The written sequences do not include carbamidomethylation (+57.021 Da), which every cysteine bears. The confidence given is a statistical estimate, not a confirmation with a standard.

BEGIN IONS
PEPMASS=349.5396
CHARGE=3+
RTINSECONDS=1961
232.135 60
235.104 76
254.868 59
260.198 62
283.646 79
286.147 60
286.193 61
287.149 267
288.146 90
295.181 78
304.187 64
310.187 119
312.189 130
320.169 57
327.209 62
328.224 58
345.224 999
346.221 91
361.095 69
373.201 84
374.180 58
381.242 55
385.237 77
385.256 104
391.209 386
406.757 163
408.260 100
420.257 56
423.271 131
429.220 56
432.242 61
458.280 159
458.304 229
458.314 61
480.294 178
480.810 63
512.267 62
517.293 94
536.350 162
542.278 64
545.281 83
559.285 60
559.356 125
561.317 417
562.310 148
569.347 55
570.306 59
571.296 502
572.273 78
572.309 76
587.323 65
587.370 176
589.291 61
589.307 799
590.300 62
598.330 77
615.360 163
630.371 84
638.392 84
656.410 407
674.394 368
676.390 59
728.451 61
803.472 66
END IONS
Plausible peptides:
1. SFRPTLIGR | 99%
PTMs: none
Calculated mass: 1045.6033 Da
Mass error: -6.0 ppm
Intensity explained: 53%
From protein: Elongation factor 2 (NEF87_001175, A0ABY6HN09)
Location: 311-319
Residues the ladder does not order: I7-R9
Peak assignments: 235.104 = b2, 312.189 = internal PTL, 328.224 = internal TLI, 345.224 = y3, 373.201 = b3-H2O, 374.180 = b3-NH3, 391.209 = b3, 406.757 = y7++, 458.304 = y4, 480.294 = y8++, 559.356 = y5, 561.317 = a5, 571.296 = b5-H2O, 572.273 = b5-NH3, 589.307 = b5, 638.392 = y6-H2O, 656.410 = y6

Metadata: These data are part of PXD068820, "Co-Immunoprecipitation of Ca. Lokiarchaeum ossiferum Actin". The sample comes from Candidatus Lokiarchaeum ossiferum. Protease used: trypsin. Which instrument? timsTOF HT.